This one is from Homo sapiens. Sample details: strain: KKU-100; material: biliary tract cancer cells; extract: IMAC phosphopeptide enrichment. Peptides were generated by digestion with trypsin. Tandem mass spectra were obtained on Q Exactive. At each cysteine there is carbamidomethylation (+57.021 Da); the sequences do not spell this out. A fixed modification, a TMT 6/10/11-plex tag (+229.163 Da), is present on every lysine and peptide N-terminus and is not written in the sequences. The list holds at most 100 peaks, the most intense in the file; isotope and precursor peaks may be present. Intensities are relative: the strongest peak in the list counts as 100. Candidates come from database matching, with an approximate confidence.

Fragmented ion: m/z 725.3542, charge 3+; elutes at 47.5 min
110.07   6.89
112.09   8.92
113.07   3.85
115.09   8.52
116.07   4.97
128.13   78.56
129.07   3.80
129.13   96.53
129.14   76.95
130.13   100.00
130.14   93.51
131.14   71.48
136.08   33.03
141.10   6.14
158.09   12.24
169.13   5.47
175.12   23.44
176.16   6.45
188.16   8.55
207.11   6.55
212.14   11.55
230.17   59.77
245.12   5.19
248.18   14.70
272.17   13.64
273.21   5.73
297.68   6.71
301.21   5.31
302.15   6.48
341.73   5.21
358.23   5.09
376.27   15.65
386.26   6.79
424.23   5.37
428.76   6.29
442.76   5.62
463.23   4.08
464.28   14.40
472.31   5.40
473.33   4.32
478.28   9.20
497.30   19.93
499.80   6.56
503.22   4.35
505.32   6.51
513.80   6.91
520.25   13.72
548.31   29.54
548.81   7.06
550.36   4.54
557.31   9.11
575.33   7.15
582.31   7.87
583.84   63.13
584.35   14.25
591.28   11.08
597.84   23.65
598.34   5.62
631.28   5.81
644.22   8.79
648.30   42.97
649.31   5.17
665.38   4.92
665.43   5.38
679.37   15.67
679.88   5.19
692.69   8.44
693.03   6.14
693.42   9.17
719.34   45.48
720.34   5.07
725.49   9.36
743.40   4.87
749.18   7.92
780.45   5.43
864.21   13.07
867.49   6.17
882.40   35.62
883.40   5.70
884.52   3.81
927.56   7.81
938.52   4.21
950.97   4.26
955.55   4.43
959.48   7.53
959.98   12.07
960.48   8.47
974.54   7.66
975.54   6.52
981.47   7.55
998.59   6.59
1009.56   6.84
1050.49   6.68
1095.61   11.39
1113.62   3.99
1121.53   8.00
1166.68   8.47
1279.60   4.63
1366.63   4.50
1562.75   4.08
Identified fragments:
imm. R-17: 112.09
reporter: 128.13
int. AG: 129.07
reporter: 129.13
reporter: 129.14
reporter: 130.13
reporter: 130.14
reporter: 131.14
imm. Y: 136.08
y_1-17: 158.09
y_1: 175.12
cleaved tag: 230.17
y_2-17: 245.12
b_4-17^2: 297.68
y_3-17: 302.15
b_2: 358.23
b_7^2: 442.76
y_5: 463.23
b_8^2: 478.28
b_3-17: 497.30
y_6-17: 503.22
b_9^2: 513.80
y_6: 520.25
b_10-98^2: 548.31
b_10-98^2 isotope: 548.81
y_7: 591.28
b_11-98^2: 597.84
b_11-98^2 isotope: 598.34
y_8-17: 631.28
y_8: 648.30
y_8 isotope: 649.31
b_12-98^2: 679.37
b_12-98^2 isotope: 679.88
p-98^3: 692.69
p-98^3 isotope: 693.03
b_5-17: 693.42
y_9: 719.34
y_9 isotope: 720.34
b_14-98^2: 743.40
b_6-17: 780.45
b_7-17: 867.49
y_10: 882.40
y_10 isotope: 883.40
b_7: 884.52
a_8: 927.56
b_8-17: 938.52
b_8: 955.55
y_11: 981.47
b_9-17: 1009.56
y_12-98: 1050.49
b_10-98: 1095.61
y_13-98: 1121.53
y_15-98: 1279.60
y_16-98: 1366.63
y_18-98: 1562.75
Putative peptide: GARPVSSAAS(ph)VYAGAGGSGSR, probability 99%
Calculated monoisotopic mass: 2173.0480 Da
Intensity explained: 73%
Bonds covered: 12 of 20
Protein's organism: Homo sapiens
Residues whose order the peaks leave open: G1-A2, R3-S7, G17-S20